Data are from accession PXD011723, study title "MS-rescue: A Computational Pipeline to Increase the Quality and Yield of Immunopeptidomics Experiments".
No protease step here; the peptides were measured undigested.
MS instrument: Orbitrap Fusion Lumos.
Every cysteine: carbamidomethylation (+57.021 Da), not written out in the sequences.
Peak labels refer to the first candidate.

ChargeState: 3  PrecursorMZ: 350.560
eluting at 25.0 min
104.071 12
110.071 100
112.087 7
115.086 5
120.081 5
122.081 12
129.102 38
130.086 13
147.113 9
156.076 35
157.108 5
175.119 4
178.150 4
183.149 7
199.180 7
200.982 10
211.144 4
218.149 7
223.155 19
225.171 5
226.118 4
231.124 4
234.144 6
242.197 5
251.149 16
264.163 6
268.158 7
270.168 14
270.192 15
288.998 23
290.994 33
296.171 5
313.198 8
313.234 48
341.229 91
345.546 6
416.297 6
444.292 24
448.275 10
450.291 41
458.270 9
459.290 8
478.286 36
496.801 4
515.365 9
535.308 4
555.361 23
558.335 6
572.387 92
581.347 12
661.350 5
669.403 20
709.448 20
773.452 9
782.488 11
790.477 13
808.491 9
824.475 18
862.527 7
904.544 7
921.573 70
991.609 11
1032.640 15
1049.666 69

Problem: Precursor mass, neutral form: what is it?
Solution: Taking the proton mass 1.00728 off the m/z and then multiplying by 3 gives 1048.658 Da.

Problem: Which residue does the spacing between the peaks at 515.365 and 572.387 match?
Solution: gap=57.022; residue=glycine (G); residue mass=57.021

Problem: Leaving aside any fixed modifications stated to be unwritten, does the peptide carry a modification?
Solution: None to report.

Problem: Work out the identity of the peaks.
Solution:
147.113,y1
416.297,y3
515.365,y4
572.387,y5
709.448,y6
270.192,b2
341.229,b3
478.286,b4
535.308,b5
268.158,b5^2
790.477,b7
129.102,y1-H2O
130.086,y1-NH3
555.361,y5-NH3
773.452,b7-NH3
242.197,a2
313.234,a3
450.291,a4
1049.666,precursor
313.198,internal-GVR
110.071,immonium H
112.087,immonium R-NH3

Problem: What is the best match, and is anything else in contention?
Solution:
* RLAHGVRLK - 99%

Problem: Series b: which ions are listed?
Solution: b2, b3, b4, b5 and b7.

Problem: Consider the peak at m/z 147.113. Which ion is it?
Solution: The peak at m/z 147.113 comes from y1, that is, the last residue (K), charge 1+.